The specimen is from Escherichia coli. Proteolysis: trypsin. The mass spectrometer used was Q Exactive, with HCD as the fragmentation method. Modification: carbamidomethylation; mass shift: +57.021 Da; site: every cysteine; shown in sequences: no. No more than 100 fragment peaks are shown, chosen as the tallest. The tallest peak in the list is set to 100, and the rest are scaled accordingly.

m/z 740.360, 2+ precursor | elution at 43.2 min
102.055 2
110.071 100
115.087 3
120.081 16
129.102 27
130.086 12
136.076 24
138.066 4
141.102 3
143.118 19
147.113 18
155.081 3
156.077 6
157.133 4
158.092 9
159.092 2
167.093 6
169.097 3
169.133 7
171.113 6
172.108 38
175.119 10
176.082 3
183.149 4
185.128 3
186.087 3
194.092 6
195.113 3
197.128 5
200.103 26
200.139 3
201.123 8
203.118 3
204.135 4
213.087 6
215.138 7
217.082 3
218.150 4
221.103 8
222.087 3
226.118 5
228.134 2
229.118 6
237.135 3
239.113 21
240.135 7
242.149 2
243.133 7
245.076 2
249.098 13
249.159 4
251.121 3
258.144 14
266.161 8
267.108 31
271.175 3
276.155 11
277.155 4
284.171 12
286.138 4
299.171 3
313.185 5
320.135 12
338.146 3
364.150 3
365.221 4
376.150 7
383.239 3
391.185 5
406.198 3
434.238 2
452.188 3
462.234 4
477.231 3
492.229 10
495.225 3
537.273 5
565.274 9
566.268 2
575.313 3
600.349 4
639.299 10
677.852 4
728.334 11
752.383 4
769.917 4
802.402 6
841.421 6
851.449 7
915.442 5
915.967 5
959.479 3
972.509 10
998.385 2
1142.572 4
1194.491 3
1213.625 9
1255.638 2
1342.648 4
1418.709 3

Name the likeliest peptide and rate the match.
* HEAGGIYLFTDEK (prob. 99%)

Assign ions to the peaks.
147.113 y1
276.155 y2
391.185 y3
492.229 y4
639.299 y5
752.383 y6
915.442 y7
1142.572 y10
1342.648 y12
267.108 b2
338.146 b3
452.188 b5
565.274 b6
728.334 b7
841.421 b8
129.102 y1-H2O
130.086 y1-NH3
258.144 y2-H2O
249.098 b2-H2O
320.135 b3-H2O
239.113 a2
143.118 GI-CO internal
171.113 GI internal
186.087 AGG internal
217.082 TD internal
228.134 GGI internal
245.076 DE internal
249.159 IY-CO internal
277.155 IY internal
299.171 AGGI internal
364.150 FTD internal
477.231 LFTD internal
102.055 imm E
110.071 imm H
120.081 imm F
136.076 imm Y

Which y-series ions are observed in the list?
y1, y2, y3, y4, y5, y6, y7, y10 and y12.